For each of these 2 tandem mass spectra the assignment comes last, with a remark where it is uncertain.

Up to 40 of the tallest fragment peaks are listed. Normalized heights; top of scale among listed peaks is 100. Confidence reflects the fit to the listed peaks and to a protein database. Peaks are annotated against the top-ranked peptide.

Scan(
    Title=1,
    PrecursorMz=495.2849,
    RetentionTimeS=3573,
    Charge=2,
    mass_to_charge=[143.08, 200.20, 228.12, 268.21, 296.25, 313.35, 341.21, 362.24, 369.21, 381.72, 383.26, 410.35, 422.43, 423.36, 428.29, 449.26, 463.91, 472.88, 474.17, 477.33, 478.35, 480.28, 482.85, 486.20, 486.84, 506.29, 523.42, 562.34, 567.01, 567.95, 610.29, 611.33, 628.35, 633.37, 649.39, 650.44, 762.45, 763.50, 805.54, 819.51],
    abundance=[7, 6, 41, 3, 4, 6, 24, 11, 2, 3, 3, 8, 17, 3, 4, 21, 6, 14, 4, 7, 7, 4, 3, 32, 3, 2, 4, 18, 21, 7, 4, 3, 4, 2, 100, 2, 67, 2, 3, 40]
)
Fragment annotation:
  362.24 y4
  449.26 y5
  562.34 y6
  649.39 y7
  762.45 y8
  381.72 y8++
  819.51 y9
  228.12 b2
  341.21 b3
  428.29 b4
  628.35 b6
  523.42 b5-H2O
  610.29 b6-H2O
  143.08 a1
  200.20 a2
  313.35 a3
  410.35 b4-H2O or y9++
  486.20 prec-H2O++
  650.44 y7 13C
  763.50 y8 13C
Interpretation: (+57.02)-LGISLSGTGK (prob. 65%); none of these (prob. 35%)
Neutral mass: 988.555 Da

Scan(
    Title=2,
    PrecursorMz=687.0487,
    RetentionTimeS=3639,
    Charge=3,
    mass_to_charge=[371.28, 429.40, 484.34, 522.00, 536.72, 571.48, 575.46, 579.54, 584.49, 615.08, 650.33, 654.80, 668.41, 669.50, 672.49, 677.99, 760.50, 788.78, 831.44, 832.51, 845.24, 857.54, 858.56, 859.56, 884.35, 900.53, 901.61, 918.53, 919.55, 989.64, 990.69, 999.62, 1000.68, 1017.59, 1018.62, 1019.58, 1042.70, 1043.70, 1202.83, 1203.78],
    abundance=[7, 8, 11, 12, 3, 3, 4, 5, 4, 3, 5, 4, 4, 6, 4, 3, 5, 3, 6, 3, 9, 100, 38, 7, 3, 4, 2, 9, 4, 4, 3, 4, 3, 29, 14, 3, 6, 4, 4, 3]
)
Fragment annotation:
  575.46 y5
  760.50 y7
  857.54 y8
  429.40 y8++
  1042.70 y9
  522.00 y9++
  571.48 y10++
  615.08 y11++
  845.24 y15++
  371.28 b3
  484.34 b4
  668.41 b6
  831.44 b7
  918.53 b8
  1017.59 b9
  1202.83 b10
  900.53 b8-H2O
  999.62 b9-H2O
  832.51 b7 13C
  858.56 y8 13C
  901.61 b8-H2O 13C
  919.55 b8 13C
  1000.68 b9-H2O 13C
  1018.62 b9 13C
  1043.70 y9 13C
  1203.78 b10 13C
Interpretation: RVDIPSYSVK(+57.02)PGQTISVR (prob. 90%)
Modifications: carbamidomethylation on K10
Calculated mass: 2058.1222 Da
Organism: Staphylococcus aureus
Neutral mass: 2058.124 Da

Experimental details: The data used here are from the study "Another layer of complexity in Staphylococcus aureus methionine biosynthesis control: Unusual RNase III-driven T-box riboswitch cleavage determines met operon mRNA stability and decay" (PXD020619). Sample origin: Staphylococcus aureus subsp. aureus str. Newman. Sample conditions: strain: Newman; material: cells; medium: chemically defined medium without methionine; treatment: methionine addition after methionine deprivation; dose: 10 mM methionine; time: 60 min after methionine addition; method: Orbitrap Elite, label-free. Peptides were generated by digestion with trypsin. Precursor fragmentation: CID. Fragment tolerance: 0.5 m/z.